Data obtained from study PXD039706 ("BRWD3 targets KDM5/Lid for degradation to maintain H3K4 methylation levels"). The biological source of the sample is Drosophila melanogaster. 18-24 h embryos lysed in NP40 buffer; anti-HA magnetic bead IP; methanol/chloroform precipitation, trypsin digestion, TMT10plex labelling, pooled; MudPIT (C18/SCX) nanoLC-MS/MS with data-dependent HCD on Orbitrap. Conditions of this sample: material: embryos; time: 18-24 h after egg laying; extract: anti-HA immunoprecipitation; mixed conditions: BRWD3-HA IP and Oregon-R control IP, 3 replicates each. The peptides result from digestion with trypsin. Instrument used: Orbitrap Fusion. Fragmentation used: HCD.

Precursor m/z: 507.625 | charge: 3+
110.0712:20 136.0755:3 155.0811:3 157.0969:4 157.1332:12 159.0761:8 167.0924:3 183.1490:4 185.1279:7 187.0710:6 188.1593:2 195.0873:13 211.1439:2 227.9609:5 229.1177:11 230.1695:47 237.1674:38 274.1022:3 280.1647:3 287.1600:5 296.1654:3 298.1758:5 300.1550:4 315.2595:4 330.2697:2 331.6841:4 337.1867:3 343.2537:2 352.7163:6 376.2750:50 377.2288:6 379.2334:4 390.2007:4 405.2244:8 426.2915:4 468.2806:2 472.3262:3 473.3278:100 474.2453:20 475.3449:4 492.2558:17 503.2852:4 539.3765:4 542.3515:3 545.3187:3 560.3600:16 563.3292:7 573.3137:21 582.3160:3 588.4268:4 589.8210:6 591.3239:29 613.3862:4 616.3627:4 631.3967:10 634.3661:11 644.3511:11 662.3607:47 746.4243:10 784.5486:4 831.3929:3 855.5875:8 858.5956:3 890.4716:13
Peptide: HGPLSVAIDASPK[TMT6plex]
How sure: confident
Other contenders: nothing close
Molecular formula: C65[13C]4H114N17[15N]O20; Monoisotopic mass: 1519.8561 Da; Share of listed intensity explained: 86%; Cleavages seen: 10 of 12; Order taken from the database: H1-G2, P3-L4
Peak assignments:
110.0712 20 imm. H
136.0755 3 unassigned
155.0811 3 int GP
157.0969 4 unassigned
157.1332 12 int AI-CO
159.0761 8 int AS
167.0924 3 a2
183.1490 4 int PL-CO
185.1279 7 int AI
187.0710 6 int DA
188.1593 2 unassigned
195.0873 13 b2
211.1439 2 int PL
227.9609 5 unassigned
229.1177 11 int ID
230.1695 47 intact tag
237.1674 38 y2(2+)
274.1022 3 int DAS
280.1647 3 int PLS-H2O
287.1600 5 b6-H2O(2+)
296.1654 3 b6(2+)
298.1758 5 int PLS
300.1550 4 int AID
315.2595 4 unassigned
330.2697 2 unassigned
331.6841 4 b7(2+)
337.1867 3 unassigned
343.2537 2 unassigned
352.7163 6 unassigned
376.2750 50 y1
377.2288 6 a4
379.2334 4 unassigned
390.2007 4 unassigned
405.2244 8 b4
426.2915 4 unassigned
468.2806 2 int PLSVA
472.3262 3 unassigned
473.3278 100 y2
474.2453 20 b5-H2O
475.3449 4 unassigned
492.2558 17 b5
503.2852 4 unassigned
539.3765 4 unassigned
542.3515 3 y3-H2O
545.3187 3 unassigned
560.3600 16 y3
563.3292 7 a6
573.3137 21 b6-H2O
582.3160 3 unassigned
588.4268 4 unassigned
589.8210 6 unassigned
591.3239 29 b6
613.3862 4 y4-H2O
616.3627 4 unassigned
631.3967 10 y4
634.3661 11 a7
644.3511 11 b7-H2O
662.3607 47 b7
746.4243 10 y5
784.5486 4 unassigned
831.3929 3 unassigned
855.5875 8 unassigned
858.5956 3 unassigned
890.4716 13 b9